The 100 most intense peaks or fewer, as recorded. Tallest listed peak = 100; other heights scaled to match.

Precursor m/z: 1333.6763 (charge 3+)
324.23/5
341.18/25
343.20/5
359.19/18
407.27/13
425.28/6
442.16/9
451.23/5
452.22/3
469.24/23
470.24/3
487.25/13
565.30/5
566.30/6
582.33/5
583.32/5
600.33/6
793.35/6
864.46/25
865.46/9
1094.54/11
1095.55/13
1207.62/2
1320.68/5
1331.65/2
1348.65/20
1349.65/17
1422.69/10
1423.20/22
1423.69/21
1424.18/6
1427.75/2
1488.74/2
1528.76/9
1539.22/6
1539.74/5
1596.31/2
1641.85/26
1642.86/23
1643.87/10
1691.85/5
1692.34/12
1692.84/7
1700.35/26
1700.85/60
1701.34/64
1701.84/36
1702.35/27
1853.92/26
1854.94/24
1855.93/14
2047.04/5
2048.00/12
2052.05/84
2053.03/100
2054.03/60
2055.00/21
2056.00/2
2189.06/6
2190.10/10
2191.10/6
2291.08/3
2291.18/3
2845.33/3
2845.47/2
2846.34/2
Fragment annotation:
y4+	566.30
y7+	864.46
y9+	1094.54
y10+	1207.62
y13+	1528.76
y14+	1641.85
y16+	1853.92
y18+	2052.05
y19+	2189.06
y25++	1422.69
y30++	1700.35
b4+	359.19
b5+	487.25
b6+	600.33
b4-H2O+	341.18
b5-H2O+	469.24
b6-H2O+	582.33
b6-NH3+	583.32
b16-H2O+	1691.85
internal-IPI	324.23
internal-ITQ	343.20
internal-PILT	425.28
internal-PNDD	442.16
y7+ isotope	865.46
y9+ isotope	1095.55
y25++ isotope	1423.20
y25++ 2nd isotope	1423.69
y14+ isotope	1642.86
y14+ 2nd isotope	1643.87
b16-H2O+ isotope	1692.84
y30++ isotope	1700.85
y30++ 2nd isotope	1701.34
y30++ 3rd isotope	1701.84
y16+ isotope	1854.94
Candidate: GSITQIPILTMPNDDITHPTPDLTGYITEGQIYIDR
Confidence in the match: good
Modifications: none
Formula: C177H280N44O59S
Calculated monoisotopic mass: 3997.9983 Da
Matched intensity: 63%
Backbone bonds with an ion: 13 of 35
Observed mass: 3998.007 Da

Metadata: This sample is of Arabidopsis thaliana origin. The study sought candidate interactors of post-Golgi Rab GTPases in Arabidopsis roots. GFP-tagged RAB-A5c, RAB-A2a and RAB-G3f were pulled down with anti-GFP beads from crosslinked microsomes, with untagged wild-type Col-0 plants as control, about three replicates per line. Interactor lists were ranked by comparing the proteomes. Conditions of this sample: strain: Col-0; material: roots; treatment: naphthyl acetic acid; dose: 5 µM; time: 3 days after treatment (17 days growth); medium: 0.3x Murashige and Skoog, 1% sucrose, liquid; extract: anti-GFP co-immunoprecipitation of crosslinked microsomes. The protease used was trypsin. MS instrument: Q Exactive.